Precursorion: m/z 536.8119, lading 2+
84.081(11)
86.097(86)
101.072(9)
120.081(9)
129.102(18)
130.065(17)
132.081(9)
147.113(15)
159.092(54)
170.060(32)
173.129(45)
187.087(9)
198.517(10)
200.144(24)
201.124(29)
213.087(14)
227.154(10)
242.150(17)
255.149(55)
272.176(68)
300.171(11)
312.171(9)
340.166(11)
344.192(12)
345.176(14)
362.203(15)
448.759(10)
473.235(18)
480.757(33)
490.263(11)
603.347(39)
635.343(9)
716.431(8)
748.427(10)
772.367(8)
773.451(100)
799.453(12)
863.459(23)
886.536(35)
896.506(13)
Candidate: WLGILQQSK
Probability correct: 0.99
Modifications: none
Error: +1.5 ppm
Bond coverage: 7 of 8
Order taken from the database: Q7-S8
Fragment assignments:
y_7+: 773.45
immonium L/I: 86.10
a_2+: 272.18
immonium W: 159.09
y_5+: 603.35
y_8+: 886.54
y_4-NH3+: 473.24
y_1-H2O+: 129.10
int(LQ): 242.15
y_1+: 147.11
y_3+: 362.20
y_3-NH3+: 345.18
y_3-H2O+: 344.19
immonium K-NH3: 84.08
b_2+: 300.17
y_4+: 490.26
immonium Q: 101.07
y_6+: 716.43

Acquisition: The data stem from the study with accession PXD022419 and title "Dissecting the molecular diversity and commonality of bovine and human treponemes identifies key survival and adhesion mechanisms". Conditions of this sample: organism: Treponema phagedenis; material: cell pellet. Proteins were digested with trypsin. The instrument was Q Exactive.